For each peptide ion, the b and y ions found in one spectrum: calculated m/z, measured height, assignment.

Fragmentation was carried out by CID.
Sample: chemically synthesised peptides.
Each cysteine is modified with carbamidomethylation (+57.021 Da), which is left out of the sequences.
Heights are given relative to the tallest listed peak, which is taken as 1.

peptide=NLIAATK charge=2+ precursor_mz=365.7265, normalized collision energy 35
147.113 [0.01] (y1), 228.134 [0.40] (b2), 248.160 [0.01] (y2), 252.163 [0.01] (y5^2), 308.705 [0.04] (y6^2), 319.198 [0.03] (y3),
341.218 [0.12] (b3), 390.235 [0.23] (y4), 412.255 [0.01] (b4), 483.293 [0.01] (b5), 503.319 [1.00] (y5), 584.340 [0.01] (b6),
616.403 [0.04] (y6)

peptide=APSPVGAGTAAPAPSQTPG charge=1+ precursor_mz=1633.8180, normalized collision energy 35
509.272 [0.03] (b6), 580.309 [0.03] (b7), 586.283 [0.30] (y6), 637.330 [0.01] (b8), 657.320 [0.01] (y7), 738.378 [0.04] (b9),
754.373 [0.97] (y8), 809.415 [0.18] (b10), 825.410 [0.60] (y9), 880.452 [0.55] (b11), 896.447 [0.13] (y10), 977.505 [0.12] (b12),
997.495 [0.06] (y11), 1048.542 [0.80] (b13), 1054.516 [0.17] (y12), 1125.553 [0.05] (y13), 1145.595 [0.01] (b14), 1182.575 [0.33] (y14),
1232.627 [0.09] (b15), 1281.643 [0.01] (y15), 1360.686 [0.45] (b16), 1378.696 [0.56] (y16), 1461.733 [1.00] (b17), 1465.728 [0.50] (y17),
1558.786 [0.04] (b18), 1562.781 [0.07] (y18)

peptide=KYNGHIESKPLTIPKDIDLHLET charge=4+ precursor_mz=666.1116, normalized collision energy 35
232.119 [0.01] (b4^2), 249.108 [0.04] (y2), 250.129 [0.01] (y4^2), 281.477 [0.01] (b7^3), 292.166 [0.05] (b2), 300.648 [0.04] (b5^2),
310.487 [0.03] (b8^3), 353.186 [0.01] (b9^3), 357.190 [0.05] (b6^2), 362.192 [0.08] (y3), 364.185 [0.07] (y6^2), 385.537 [0.05] (b10^3),
394.212 [0.02] (y10^3), 406.208 [0.02] (b3), 421.711 [0.09] (b7^2), 423.231 [0.02] (b11^3), 456.914 [0.04] (b12^3), 463.230 [0.04] (b4),
465.227 [0.06] (b8^2), 465.589 [0.06] (y12^3), 478.240 [0.03] (y8^2), 494.609 [0.13] (b13^3), 499.251 [0.09] (y4), 503.284 [0.03] (y13^3),
529.275 [0.48] (b9^2), 535.635 [0.08] (y14^3), 542.288 [0.04] (y9^2), 577.801 [0.13] (b10^2), 578.333 [0.07] (y15^3), 590.814 [0.31] (y10^2),
600.289 [0.40] (b5), 607.344 [0.31] (y16^3), 612.335 [0.61] (y5), 645.695 [0.19] (b17^3), 647.356 [0.09] (y11^2), 650.358 [0.25] (y17^3),
684.037 [1.00] (b18^3), 684.867 [0.68] (b12^2), 688.053 [0.16] (y18^3), 697.880 [0.08] (y12^2), 713.373 [0.22] (b6), 721.732 [0.17] (b19^3),
727.362 [0.18] (y6), 733.739 [0.19] (y19^3), 741.409 [0.98] (b13^2), 752.746 [0.20] (y20^3), 754.422 [0.09] (y13^2), 767.418 [0.41] (b20^3),
789.936 [0.11] (b14^2), 790.760 [0.17] (y21^3), 802.948 [0.62] (y14^2), 840.446 [0.12] (y7), 842.416 [0.35] (b7), 845.115 [0.88] (y22^3),
853.983 [0.09] (b15^2), 866.996 [0.05] (y15^2), 910.512 [0.22] (y16^2), 911.497 [0.14] (b16^2), 929.448 [0.13] (b8), 955.473 [0.16] (y8),
975.033 [0.13] (y17^2), 1025.552 [0.04] (b18^2), 1031.575 [0.04] (y18^2), 1057.542 [0.13] (b9), 1082.094 [0.03] (b19^2), 1083.568 [0.06] (y9),
1128.615 [0.01] (y20^2), 1150.624 [0.02] (b20^2), 1154.595 [0.01] (b10), 1180.621 [0.12] (y10), 1185.637 [0.01] (y21^2), 1207.166 [0.01] (b21^2),
1267.679 [0.01] (b11), 1271.687 [0.01] (b22^2), 1293.705 [0.01] (y11), 1368.727 [0.01] (b12), 1394.753 [0.01] (y12), 1481.811 [0.01] (b13),
1604.889 [0.01] (y14)

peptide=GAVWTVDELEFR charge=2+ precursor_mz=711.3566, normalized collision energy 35
228.134 [0.05] (b3), 322.187 [0.46] (y2), 414.214 [0.20] (b4), 451.230 [0.48] (y3), 454.230 [0.02] (y7^2), 515.261 [0.24] (b5),
564.314 [0.29] (y4), 597.793 [0.75] (y9^2), 614.330 [0.34] (b6), 647.327 [0.34] (y10^2), 682.846 [0.05] (y11^2), 693.357 [0.64] (y5),
729.357 [0.08] (b7), 808.384 [1.00] (y6), 858.399 [0.13] (b8), 907.452 [0.67] (y7), 971.483 [0.30] (b9), 1008.500 [0.90] (y8),
1100.526 [0.41] (b10), 1194.579 [0.38] (y9), 1247.594 [0.19] (b11), 1293.647 [0.03] (y10)